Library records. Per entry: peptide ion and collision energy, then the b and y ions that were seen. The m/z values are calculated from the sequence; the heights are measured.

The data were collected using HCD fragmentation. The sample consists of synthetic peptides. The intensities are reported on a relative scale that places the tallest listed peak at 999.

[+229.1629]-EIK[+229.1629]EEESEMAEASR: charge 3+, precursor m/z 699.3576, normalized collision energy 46
(175.119 : 949) <y1>
(262.151 : 90) <y2>
(333.188 : 440) <y3>
(359.213 : 999) <b1>
(415.281 : 100) <b3++>
(462.231 : 90) <y4>
(472.297 : 210) <b2>
(479.802 : 170) <b4++>
(533.268 : 150) <y5>
(544.324 : 400) <b5++>
(608.845 : 270) <b6++>
(652.361 : 230) <b7++>
(664.308 : 180) <y6>
(716.882 : 440) <b8++>
(782.402 : 100) <b9++>
(793.351 : 70) <y7>
(880.383 : 210) <y8>
(961.477 : 70) <b13++>
(1009.425 : 110) <y9>
(1138.468 : 80) <y10>
(1267.511 : 90) <y11>

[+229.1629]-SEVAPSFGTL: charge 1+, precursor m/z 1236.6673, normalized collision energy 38
(233.150 : 30) <y2>
(290.171 : 10) <y3>
(317.202 : 140) <b1>
(446.245 : 999) <b2>
(524.271 : 10) <y5>
(545.313 : 719) <b3>
(616.350 : 440) <b4>
(621.324 : 50) <y6>
(692.361 : 10) <y7>
(713.403 : 30) <b5>
(800.435 : 70) <b6>
(947.504 : 20) <b7>
(1004.525 : 10) <b8>

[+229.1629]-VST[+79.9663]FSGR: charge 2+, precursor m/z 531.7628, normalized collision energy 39
(175.119 : 999) <y1>
(232.140 : 120) <y2>
(319.172 : 110) <y3>
(329.239 : 420) <b1>
(416.271 : 110) <b2>
(466.241 : 330) <y4>

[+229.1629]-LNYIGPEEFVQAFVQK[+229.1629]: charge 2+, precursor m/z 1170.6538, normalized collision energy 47
(343.254 : 490) <b1>
(376.276 : 220) <y1>
(457.297 : 999) <b2>
(504.334 : 150) <y2>
(603.403 : 70) <y3>
(620.361 : 440) <b3>
(733.445 : 180) <b4>
(750.471 : 40) <y4>
(790.466 : 130) <b5>
(821.508 : 30) <y5>
(949.567 : 10) <y6>
(1016.561 : 40) <b7>
(1145.604 : 50) <b8>
(1292.672 : 20) <b9>

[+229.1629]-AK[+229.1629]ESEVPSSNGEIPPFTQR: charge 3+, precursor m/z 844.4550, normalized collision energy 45
(175.119 : 430) <y1>
(301.207 : 140) <b1>
(303.178 : 80) <y2>
(324.677 : 40) <y5++>
(329.736 : 30) <b2++>
(373.203 : 40) <y6++>
(394.258 : 210) <b3++>
(404.225 : 100) <y3>
(437.774 : 300) <b4++>
(502.295 : 999) <b5++>
(551.294 : 110) <y4>
(551.829 : 250) <b6++>
(600.355 : 60) <b7++>
(643.871 : 40) <b8++>
(648.346 : 330) <y5>
(658.465 : 120) <b2>
(687.387 : 40) <b9++>
(744.409 : 30) <b10++>
(745.399 : 929) <y6>
(772.920 : 30) <b11++>
(787.508 : 150) <b3>
(858.483 : 240) <y7>
(874.540 : 150) <b4>
(987.526 : 40) <y8>
(1003.582 : 559) <b5>
(1044.547 : 80) <y9>
(1102.651 : 140) <b6>
(1158.590 : 50) <y10>
(1245.622 : 40) <y11>
(1332.654 : 60) <y12>
(1429.707 : 100) <y13>

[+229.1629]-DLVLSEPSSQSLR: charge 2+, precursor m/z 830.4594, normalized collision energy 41
(175.119 : 360) <y1>
(288.203 : 60) <y2>
(345.197 : 999) <b1>
(375.235 : 60) <y3>
(458.281 : 659) <b2>
(503.294 : 30) <y4>
(557.350 : 529) <b3>
(590.326 : 40) <y5>
(670.434 : 260) <b4>
(677.358 : 20) <y6>
(757.466 : 120) <b5>
(774.410 : 569) <y7>
(886.508 : 220) <b6>
(903.453 : 50) <y8>
(990.485 : 150) <y9>
(1070.593 : 10) <b8>
(1103.569 : 170) <y10>
(1202.638 : 100) <y11>
(1285.684 : 20) <b10>
(1315.722 : 160) <y12>
(1485.800 : 20) <b12>

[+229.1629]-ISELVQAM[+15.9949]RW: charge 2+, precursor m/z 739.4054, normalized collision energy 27
(343.254 : 929) <b1>
(361.198 : 120) <y2>
(430.286 : 200) <b2>
(559.329 : 609) <b3>
(637.360 : 989) <b9++>
(672.413 : 649) <b4>
(771.481 : 749) <b5>
(899.540 : 609) <b6>
(919.482 : 390) <y7>
(970.577 : 260) <b7>
(1048.524 : 130) <y8>
(1117.612 : 130) <b8>
(1135.556 : 999) <y9>

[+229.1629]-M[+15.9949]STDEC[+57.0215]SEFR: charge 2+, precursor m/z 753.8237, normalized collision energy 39
(175.119 : 859) <y1>
(322.187 : 999) <y2>
(377.206 : 50) <b1>
(451.230 : 110) <y3>
(464.238 : 30) <b2>
(538.262 : 150) <y4>
(680.312 : 80) <b4>
(698.293 : 320) <y5>
(809.355 : 120) <b5>
(827.335 : 679) <y6>
(942.362 : 260) <y7>
(1043.410 : 370) <y8>
(1130.442 : 280) <y9>
(1185.460 : 50) <b8>